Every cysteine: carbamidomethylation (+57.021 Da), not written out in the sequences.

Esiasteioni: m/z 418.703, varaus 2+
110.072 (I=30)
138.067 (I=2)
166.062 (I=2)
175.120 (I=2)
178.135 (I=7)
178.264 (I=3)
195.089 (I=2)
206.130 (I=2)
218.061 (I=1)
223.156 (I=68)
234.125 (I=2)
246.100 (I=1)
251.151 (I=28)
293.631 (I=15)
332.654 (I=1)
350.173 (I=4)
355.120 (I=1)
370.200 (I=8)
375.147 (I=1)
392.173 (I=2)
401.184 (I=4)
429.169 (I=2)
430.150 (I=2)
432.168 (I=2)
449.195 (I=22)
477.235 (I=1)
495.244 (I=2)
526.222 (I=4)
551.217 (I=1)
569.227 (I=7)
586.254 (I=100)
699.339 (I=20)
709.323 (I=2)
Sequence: HIHGCGR (99%)
Modified residues: only the fixed ones | Elemental formula: C33H53N15O9S | Monoisotopic mass: 835.3871 Da | Cleavages seen: 5 of 6 | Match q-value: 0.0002 | Species: Rhizobium etli | Precursor neutral mass: 835.391 Da
Fragment assignments: 110.072 = Imm-H | 175.120 = y1 | 195.089 = int HG | 218.061 = int GC | 223.156 = a2 | 251.151 = b2 | 293.631 = y5^2 | 350.173 = y6^2 | 355.120 = int HGC | 370.200 = b3-H2O | 375.147 = y3-NH3 | 392.173 = y3 | 432.168 = y4-NH3 | 449.195 = y4 | 569.227 = y5-NH3 | 586.254 = y5 | 699.339 = y6

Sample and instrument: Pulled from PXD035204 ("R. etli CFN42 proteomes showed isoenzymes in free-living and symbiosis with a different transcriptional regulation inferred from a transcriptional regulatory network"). The sample comes from Rhizobium etli CFN 42. The sample: strain: CFN42; material: bacteroids from root nodules; setting: symbiosis with Phaseolus vulgaris; time: 18 days post-inoculation. enzyme=trypsin. Instrument: LTQ (fragmentation by HCD).